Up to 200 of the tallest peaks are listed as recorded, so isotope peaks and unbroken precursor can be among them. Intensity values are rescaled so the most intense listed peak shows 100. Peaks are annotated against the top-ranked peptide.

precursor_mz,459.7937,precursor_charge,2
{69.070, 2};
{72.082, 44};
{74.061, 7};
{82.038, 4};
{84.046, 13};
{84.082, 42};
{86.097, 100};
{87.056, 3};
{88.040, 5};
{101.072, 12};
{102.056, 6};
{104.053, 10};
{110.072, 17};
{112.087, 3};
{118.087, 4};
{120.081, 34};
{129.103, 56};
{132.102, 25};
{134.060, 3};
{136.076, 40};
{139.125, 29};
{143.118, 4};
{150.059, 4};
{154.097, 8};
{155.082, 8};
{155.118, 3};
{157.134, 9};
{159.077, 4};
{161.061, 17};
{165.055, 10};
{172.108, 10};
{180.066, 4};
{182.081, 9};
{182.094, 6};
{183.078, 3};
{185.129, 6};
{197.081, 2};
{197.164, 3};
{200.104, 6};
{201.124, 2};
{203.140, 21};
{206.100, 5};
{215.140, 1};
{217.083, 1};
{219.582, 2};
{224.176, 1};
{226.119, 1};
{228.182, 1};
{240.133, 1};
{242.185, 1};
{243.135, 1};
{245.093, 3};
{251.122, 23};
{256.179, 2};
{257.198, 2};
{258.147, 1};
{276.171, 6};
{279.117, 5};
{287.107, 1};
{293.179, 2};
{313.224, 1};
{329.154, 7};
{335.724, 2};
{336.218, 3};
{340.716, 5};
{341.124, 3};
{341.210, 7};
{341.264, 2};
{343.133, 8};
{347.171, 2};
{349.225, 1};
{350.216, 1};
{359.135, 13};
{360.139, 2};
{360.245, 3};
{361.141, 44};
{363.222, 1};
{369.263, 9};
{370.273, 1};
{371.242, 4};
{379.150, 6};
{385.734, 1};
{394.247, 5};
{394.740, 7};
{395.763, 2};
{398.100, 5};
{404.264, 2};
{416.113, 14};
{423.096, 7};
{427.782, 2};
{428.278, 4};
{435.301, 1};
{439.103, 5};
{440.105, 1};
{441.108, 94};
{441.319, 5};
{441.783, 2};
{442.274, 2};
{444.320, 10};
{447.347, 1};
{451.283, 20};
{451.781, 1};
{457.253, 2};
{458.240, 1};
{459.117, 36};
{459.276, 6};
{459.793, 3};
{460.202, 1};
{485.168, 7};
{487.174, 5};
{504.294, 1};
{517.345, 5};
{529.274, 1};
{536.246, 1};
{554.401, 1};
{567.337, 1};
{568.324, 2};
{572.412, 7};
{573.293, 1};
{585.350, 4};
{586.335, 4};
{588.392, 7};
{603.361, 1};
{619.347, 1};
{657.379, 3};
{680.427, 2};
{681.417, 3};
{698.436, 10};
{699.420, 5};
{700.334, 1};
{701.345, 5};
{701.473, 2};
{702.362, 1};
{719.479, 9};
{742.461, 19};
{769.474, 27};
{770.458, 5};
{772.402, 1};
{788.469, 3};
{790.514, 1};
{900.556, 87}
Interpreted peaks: 132.102 is y1; 203.140 is y2; 444.320 is y4; 572.412 is y5; 719.479 is y6; 360.245 is y6++; 790.514 is y7; 395.763 is y7++; 200.104 is b2; 347.171 is b3; 603.361 is b5; 394.247 is b7++; 185.129 is y2-H2O; 182.094 is b2-H2O; 183.078 is b2-NH3; 457.253 is b4-H2O; 585.350 is b5-H2O; 586.335 is b5-NH3; 293.179 is b5-H2O++; 698.436 is b6-H2O; 699.420 is b6-NH3; 350.216 is b6-NH3++; 769.474 is b7-H2O; 770.458 is b7-NH3; 385.734 is b7-NH3++; 101.072 is a1; 172.108 is a2; 451.283 is precursor-NH3++; 459.793 is precursor++; 313.224 is int(KLA); 404.264 is int(FKK); 441.319 is int(KKLA); 84.046 is Imm-Q-NH3; 84.082 is Imm-K-NH3; 86.097 is Imm-L/I; 120.081 is Imm-F; 451.781 is precursor-NH3++ isotope
Candidate sequences:
1. QAFKKLAL: 0.99
Monoisotopic mass: 917.5698 Da | Precursor error: +3.3 ppm | Bonds covered: 7 of 7 | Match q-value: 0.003 | Protein match: DnaJ homolog subfamily C member 10 (DNAJC10, Q8IXB1) | Residues: 53-60 | Organism: Homo sapiens | Neutral mass: 917.573 Da | Residues whose order the peaks leave open: none

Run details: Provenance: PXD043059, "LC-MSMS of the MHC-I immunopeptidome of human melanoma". The specimen is from Homo sapiens. Sample conditions: extract: MHC class I immunoprecipitated peptides. No protease was used to prepare these peptides. The mass spectrometer used for acquisition was orbitrap.